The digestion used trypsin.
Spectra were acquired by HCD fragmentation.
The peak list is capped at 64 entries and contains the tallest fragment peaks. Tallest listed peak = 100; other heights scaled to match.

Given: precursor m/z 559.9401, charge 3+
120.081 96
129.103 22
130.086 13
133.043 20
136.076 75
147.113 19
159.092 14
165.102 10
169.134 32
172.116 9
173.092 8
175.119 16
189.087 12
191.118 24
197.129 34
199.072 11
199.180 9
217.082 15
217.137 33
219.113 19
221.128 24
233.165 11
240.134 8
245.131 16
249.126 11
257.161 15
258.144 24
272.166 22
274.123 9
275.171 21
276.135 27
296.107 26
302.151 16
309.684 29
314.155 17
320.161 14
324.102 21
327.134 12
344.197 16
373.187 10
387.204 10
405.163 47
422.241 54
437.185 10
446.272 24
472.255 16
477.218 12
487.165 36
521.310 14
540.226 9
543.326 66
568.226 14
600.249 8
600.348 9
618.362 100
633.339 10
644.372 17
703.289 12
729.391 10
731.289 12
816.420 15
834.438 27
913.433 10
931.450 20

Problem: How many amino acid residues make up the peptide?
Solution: A total of 13 residues.

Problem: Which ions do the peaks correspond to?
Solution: 147.113 = y1 +K; 275.171 = y2 +Q; 422.241 = y3 +F; 521.310 = y4 +V; 618.362 = y5 +P; 309.684 = y5(2+); 834.438 = y7 +SE; 245.131 = b2 +ML; 405.163 = b3 +C(+57.02); 568.226 = b4 +Y; 731.289 = b5 +Y; 129.103 = y1-H2O; 130.086 = y1-NH3; 257.161 = y2-H2O; 258.144 = y2-NH3; 729.391 = y6-H2O; 816.420 = y7-H2O; 217.137 = a2; 169.134 = int. PV-CO; 189.087 = int. SE-CO; 197.129 = int. PV; 199.072 = int. SE-H2O; 217.082 = int. SE; 274.123 = int. LC(+57.02); 276.135 = int. FQ; 296.107 = int. C(+57.02)Y-CO; 324.102 = int. C(+57.02)Y; 327.134 = int. YY; 344.197 = int. PVF; 437.185 = int. LC(+57.02)Y; 472.255 = int. PVFQ; 487.165 = int. C(+57.02)YY; 600.249 = int. LC(+57.02)YY; 120.081 = immonium F; 133.043 = immonium C(cam); 136.076 = immonium Y

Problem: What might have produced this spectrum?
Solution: MLC(+57.02)YYLSEPVFQK, probability 99%

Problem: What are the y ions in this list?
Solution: y1, y2, y3, y4, y5 and y7.

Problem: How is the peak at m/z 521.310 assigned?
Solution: The ion observed at m/z 521.310 is y4. It represents the last 4 residues (VFQK), charge 1+.